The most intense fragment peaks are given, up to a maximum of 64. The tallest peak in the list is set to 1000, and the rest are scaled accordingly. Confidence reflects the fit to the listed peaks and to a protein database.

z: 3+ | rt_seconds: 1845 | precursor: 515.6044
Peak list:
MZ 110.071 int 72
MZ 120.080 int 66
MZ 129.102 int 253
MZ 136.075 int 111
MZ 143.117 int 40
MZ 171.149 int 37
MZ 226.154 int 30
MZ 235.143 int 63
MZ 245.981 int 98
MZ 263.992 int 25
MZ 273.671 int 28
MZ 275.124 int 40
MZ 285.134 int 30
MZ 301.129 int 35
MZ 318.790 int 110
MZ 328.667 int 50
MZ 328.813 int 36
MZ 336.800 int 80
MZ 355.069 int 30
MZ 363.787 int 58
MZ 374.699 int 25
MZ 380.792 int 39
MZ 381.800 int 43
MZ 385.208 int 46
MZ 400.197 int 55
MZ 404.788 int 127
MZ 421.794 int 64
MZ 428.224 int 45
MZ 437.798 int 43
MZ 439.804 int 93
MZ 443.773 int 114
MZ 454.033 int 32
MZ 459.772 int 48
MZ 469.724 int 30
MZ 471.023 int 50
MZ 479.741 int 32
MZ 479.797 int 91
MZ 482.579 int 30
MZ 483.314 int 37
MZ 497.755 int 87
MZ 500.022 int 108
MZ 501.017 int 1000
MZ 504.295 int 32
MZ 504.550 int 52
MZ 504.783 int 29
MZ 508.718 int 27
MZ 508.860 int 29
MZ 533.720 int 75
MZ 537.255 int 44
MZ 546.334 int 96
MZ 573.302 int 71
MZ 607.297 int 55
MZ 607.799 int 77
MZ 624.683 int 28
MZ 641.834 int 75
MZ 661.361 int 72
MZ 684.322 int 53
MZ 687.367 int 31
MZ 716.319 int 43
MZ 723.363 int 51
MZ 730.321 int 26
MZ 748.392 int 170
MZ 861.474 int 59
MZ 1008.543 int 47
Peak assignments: Imm-H = 110.07, Imm-F = 120.08, Imm-Y = 136.08, a2 = 235.14, y5++ = 273.67, y7++ = 374.70, b3 = 400.20, y11+++ = 428.22, y12+++ = 482.58, b4 = 537.26, y5 = 546.33, y10++ = 573.30, y11++ = 641.83, y6 = 661.36, b5 = 684.32, y12++ = 723.36, y7 = 748.39, y8 = 861.47, y9 = 1008.54
Ranked matches:
#1 VYHHFISDGVRKS | near certain, 99%
Modifications: none
Theoretical neutral mass: 1543.7896 Da
Share of listed intensity explained: 26%
Stretches of unproven order: G9-S13

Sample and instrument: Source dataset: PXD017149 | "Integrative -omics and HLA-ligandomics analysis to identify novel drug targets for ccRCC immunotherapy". This one is from Homo sapiens. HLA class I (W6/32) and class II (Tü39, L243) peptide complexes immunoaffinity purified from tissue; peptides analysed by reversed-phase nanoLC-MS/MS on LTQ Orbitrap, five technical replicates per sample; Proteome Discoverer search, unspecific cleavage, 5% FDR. Recorded for this sample: material: tumor tissue; clinical group: clear cell renal cell carcinoma; extract: HLA class II peptides (Tü39 and L243 immunoprecipitation). Sample preparation did not include digestion with a protease. These are HCD spectra acquired on LTQ Orbitrap.